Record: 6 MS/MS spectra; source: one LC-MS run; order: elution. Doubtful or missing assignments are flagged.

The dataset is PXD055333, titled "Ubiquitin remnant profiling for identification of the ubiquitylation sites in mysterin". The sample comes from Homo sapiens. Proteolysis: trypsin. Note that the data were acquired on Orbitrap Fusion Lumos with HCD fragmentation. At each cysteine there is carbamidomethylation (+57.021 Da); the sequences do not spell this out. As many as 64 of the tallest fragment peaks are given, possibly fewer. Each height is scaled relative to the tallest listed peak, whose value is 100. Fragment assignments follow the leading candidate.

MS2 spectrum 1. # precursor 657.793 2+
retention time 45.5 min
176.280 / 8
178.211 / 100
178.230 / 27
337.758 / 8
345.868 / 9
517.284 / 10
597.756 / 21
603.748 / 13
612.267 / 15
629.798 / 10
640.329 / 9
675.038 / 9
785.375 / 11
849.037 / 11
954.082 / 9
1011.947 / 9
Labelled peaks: -
Interpretation: unknown

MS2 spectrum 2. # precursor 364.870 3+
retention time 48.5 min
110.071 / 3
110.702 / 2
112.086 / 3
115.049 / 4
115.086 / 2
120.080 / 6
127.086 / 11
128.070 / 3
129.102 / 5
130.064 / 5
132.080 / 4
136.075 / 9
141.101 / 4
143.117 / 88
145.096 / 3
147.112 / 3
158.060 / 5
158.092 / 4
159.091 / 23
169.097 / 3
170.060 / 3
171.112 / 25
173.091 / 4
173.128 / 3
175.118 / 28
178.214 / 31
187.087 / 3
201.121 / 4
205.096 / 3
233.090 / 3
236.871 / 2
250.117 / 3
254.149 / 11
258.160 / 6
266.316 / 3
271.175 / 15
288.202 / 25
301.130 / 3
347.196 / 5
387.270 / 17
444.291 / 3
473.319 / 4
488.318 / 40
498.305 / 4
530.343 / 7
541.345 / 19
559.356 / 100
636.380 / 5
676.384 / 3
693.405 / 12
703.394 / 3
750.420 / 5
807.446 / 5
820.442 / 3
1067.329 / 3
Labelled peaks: 112.086: imm R-17 | 136.075: imm Y | 158.092: y(1)-17 | 159.091: imm W | 175.118: y(1) | 258.160: a(2) | 271.175: y(2)-17 | 288.202: y(2) | 530.343: y(3) | 676.384: y(4)-17 | 693.405: y(4) | 807.446: y(5)
Interpretation: VWNYK[+114.0429]LR
Reliability: 95%

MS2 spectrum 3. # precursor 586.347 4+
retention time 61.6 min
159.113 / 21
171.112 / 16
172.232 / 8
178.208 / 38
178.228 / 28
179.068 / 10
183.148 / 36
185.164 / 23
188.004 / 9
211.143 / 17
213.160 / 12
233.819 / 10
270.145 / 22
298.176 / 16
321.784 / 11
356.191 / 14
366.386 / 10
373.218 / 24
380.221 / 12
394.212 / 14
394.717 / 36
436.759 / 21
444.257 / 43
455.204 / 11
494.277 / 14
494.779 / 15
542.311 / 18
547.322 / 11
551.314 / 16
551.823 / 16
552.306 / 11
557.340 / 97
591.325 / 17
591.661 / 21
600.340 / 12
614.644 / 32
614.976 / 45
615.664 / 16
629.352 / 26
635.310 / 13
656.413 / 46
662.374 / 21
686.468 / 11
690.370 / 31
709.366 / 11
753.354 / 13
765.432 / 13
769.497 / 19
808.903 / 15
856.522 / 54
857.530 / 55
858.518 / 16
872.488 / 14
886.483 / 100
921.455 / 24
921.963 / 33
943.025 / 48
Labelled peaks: -
Interpretation: no peptide assigned

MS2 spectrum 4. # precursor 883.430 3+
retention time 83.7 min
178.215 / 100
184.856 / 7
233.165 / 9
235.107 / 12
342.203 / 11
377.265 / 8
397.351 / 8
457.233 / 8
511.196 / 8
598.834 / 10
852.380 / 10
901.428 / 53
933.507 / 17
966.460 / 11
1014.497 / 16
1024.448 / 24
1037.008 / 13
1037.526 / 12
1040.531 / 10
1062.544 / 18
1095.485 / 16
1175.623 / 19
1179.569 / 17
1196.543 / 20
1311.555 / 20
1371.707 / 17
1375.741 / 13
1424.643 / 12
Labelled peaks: -
Interpretation: none found

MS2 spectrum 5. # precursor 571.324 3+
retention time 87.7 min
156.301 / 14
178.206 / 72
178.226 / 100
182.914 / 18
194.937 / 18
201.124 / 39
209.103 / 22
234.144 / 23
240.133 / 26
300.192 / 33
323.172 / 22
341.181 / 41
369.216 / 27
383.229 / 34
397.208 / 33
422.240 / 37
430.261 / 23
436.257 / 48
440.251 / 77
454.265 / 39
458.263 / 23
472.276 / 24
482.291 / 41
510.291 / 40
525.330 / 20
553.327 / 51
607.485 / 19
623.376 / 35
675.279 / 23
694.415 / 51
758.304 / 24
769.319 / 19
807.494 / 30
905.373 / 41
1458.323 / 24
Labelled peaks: -
Interpretation: no peptide assigned
Seems to contain ions of: AHMGMFTELAILYSK, charge 3, m/z 571.29; its peaks: 209.103: b(2) | 234.144: y(2) | 397.208: y(3) | 510.291: y(4) | 623.376: y(5) | 675.279: b(6) | 694.415: y(6) | 807.494: y(7)

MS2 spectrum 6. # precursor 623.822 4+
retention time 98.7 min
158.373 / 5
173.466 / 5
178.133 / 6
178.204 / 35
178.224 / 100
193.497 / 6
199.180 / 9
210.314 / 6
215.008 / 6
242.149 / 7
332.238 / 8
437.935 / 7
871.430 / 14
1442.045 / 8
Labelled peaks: -
Interpretation: no confident match